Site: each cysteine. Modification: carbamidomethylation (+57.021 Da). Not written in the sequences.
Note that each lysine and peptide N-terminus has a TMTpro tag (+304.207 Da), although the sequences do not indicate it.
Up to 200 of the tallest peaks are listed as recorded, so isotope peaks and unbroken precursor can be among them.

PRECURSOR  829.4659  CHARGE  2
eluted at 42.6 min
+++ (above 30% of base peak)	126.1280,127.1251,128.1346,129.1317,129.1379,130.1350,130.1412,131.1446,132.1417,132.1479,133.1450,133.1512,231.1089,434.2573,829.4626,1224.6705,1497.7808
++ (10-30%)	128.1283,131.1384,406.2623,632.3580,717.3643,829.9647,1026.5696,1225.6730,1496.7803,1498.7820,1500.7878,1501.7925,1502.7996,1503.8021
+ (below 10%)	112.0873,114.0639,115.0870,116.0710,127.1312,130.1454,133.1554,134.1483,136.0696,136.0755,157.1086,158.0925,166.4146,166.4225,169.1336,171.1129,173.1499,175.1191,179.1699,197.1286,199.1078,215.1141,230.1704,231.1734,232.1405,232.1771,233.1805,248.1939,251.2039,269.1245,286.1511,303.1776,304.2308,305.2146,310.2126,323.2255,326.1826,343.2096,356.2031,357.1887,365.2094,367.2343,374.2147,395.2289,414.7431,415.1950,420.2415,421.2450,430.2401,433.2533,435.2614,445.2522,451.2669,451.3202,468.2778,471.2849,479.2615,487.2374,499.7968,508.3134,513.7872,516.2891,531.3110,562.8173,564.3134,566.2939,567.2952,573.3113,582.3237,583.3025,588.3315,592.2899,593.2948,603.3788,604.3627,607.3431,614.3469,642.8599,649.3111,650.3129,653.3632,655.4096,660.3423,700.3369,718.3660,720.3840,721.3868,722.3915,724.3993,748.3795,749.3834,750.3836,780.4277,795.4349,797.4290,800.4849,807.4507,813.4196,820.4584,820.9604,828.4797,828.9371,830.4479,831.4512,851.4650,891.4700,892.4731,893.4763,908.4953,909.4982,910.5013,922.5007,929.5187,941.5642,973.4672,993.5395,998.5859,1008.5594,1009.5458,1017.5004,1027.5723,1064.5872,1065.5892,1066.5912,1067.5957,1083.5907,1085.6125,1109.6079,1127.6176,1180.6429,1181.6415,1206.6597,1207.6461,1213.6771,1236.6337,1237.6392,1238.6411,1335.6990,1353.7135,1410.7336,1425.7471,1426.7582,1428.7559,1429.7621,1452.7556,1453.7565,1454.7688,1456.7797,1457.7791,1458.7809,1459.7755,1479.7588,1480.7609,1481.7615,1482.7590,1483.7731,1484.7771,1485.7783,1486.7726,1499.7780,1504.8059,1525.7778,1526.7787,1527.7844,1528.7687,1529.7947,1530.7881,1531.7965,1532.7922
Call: EPTPVLGSGAAAAGR
Confidence: almost certain
Runners-up: -
Modified residues: only the fixed ones | Molecular formula: C65[13C]7H121N19[15N]2O23 | Share of listed intensity explained: 68% | Bonds covered: 13 of 14 | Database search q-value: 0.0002 | Protein: Lamina-associated polypeptide 2, isoform alpha (TMPO, P42166) | Protein positions: 72-86 | Taxon: Homo sapiens | Neutral mass: 1656.917 Da
Labelled peaks:
112.0873 R-NH3 immonium
126.1280 reporter
127.1251 reporter
127.1312 reporter
128.1283 reporter
128.1346 reporter
129.1317 reporter
129.1379 reporter
130.1350 reporter
130.1412 reporter
130.1454 reporter
131.1384 reporter
131.1446 reporter
132.1417 reporter
132.1479 reporter
133.1450 reporter
133.1512 reporter
133.1554 reporter
134.1483 reporter
157.1086 y1-H2O
158.0925 y1-NH3
169.1336 int. PV-CO
171.1129 int. LG
175.1191 y1
197.1286 int. PV
199.1078 int. PT
215.1141 y2-NH3
232.1405 y2
286.1511 y3-NH3
303.1776 y3
305.2146 cleaved tag
310.2126 int. PVL
356.2031 y4-H2O
357.1887 y4-NH3
367.2343 int. PVLG
374.2147 y4
395.2289 int. PTPV
406.2623 a1
434.2573 b1
435.2614 b1 isotope
445.2522 y5
508.3134 int. PTPVL
513.7872 y12++
516.2891 y6
531.3110 b2
564.3134 y13++
573.3113 y7
604.3627 a3
614.3469 b3-H2O
632.3580 b3
660.3423 y8
700.3369 y9-NH3
717.3643 y9
718.3660 y9 isotope
813.4196 y10-NH3
820.4584 precursor-H2O++
820.9604 precursor-H2O++ isotope
829.4626 precursor++
829.9647 precursor++ isotope
929.5187 y11
941.5642 b6
998.5859 b7
1008.5594 y12-H2O
1009.5458 y12-NH3
1026.5696 y12
1027.5723 y12 isotope
1085.6125 b8
1109.6079 y13-H2O
1127.6176 y13
1206.6597 y14-H2O
1207.6461 y14-NH3
1213.6771 b10
1224.6705 y14
1225.6730 y14 isotope
Probable co-eluting peptide: DGDGVPGGGPLSPAR (2+), giving y3 343.2096, y4 430.2401, b3 592.2899, b4 649.3111, b5 748.3795, y10 908.4953, y12 1064.5872, y14 1236.6337, b14 1481.7615

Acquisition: Conditions of this sample: organism: Homo sapiens; influenza A virus; strain: A549; material: cells; fraction: F14. Protein cleavage by trypsin. Fragmentation: HCD.